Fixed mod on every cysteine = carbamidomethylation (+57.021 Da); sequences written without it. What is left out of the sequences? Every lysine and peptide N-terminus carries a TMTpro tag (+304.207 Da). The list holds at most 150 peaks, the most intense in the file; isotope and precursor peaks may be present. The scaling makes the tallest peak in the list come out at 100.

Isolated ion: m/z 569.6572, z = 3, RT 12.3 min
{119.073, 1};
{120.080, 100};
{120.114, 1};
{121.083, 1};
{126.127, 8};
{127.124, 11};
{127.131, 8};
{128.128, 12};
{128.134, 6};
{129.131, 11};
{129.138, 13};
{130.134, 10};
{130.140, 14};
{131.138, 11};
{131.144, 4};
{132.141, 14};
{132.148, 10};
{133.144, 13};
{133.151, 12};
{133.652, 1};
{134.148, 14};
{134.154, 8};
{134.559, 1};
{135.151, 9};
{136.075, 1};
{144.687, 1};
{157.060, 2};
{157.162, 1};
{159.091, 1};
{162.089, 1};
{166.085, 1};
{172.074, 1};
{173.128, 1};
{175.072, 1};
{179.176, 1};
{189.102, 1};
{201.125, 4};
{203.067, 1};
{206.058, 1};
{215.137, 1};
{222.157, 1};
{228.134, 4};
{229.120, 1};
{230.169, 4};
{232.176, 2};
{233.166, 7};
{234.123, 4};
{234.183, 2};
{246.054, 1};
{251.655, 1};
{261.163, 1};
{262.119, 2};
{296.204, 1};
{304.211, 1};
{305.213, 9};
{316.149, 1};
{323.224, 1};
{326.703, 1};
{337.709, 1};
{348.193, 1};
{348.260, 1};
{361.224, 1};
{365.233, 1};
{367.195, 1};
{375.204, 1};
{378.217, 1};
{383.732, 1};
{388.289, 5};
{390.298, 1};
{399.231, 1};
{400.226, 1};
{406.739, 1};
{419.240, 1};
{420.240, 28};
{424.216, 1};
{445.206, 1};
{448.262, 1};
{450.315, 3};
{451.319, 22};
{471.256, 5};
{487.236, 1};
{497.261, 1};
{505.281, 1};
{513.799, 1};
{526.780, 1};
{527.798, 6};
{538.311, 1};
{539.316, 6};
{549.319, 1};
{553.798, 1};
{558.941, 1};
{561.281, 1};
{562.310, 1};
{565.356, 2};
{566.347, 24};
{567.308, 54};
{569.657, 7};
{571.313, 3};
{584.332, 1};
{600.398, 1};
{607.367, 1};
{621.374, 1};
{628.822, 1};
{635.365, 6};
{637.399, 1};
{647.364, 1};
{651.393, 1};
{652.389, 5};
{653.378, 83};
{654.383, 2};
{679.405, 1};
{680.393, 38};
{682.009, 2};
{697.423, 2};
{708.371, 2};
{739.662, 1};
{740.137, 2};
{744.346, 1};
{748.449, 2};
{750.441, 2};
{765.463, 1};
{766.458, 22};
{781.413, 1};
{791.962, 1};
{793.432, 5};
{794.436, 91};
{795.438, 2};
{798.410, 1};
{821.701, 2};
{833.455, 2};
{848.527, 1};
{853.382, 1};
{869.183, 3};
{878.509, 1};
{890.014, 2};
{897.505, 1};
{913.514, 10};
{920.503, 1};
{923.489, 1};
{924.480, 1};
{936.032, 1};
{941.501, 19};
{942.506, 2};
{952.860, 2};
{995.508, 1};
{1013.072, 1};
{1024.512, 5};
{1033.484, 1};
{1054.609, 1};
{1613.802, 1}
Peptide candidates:
  DFINFISDK: 99%
Molecular formula: C67[13C]14H125N13[15N]4O22
Theoretical neutral mass: 1705.9536 Da
Error: -2.3 ppm
Bonds covered: 8 of 8
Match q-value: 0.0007
Organism: Homo sapiens
Observed mass: 1705.950 Da
Labelled peaks: 451.319 y1+, 566.347 y2+, 653.378 y3+, 766.458 y4+, 383.732 y4++, 420.240 b1+, 567.308 b2+, 680.393 b3+, 794.436 b4+, 941.501 b5+, 549.319 y2-NH3+, 635.365 y3-H2O+, 748.449 y4-H2O+, 448.262 y5-H2O++, 505.281 y6-H2O++, 923.489 b5-H2O+, 924.480 b5-NH3+, 539.316 a2+, 913.514 a5+, 569.657 parent+++, 173.128 internal-IS-CO, 175.072 internal-SD-CO, 201.125 internal-IS, 203.067 internal-SD, 228.134 internal-IN, 234.123 internal-NF-CO, 262.119 internal-NF, 316.149 internal-ISD, 348.193 internal-FIS, 375.204 internal-FIN, 120.080 imm. F, 305.213 whole tag, 126.127 reporter, 127.124 reporter, 127.131 reporter, 128.128 reporter, 128.134 reporter, 129.131 reporter, 129.138 reporter, 130.134 reporter, 130.140 reporter, 131.138 reporter, 131.144 reporter, 132.141 reporter, 132.148 reporter, 133.144 reporter, 133.151 reporter, 134.148 reporter, 134.154 reporter, 135.151 reporter, 121.083 imm. F isotope, 654.383 y3+ isotope, 795.438 b4+ isotope, 942.506 b5+ isotope

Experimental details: Biological source: Homo sapiens. Experimental condition: run type: fraction series; material: spinal cord tissue; extract: high-pH reversed-phase peptide fraction; fraction: 06. The peptides come from proteins digested with trypsin. The mass spectrometer used was Orbitrap Astral, with HCD as the fragmentation method.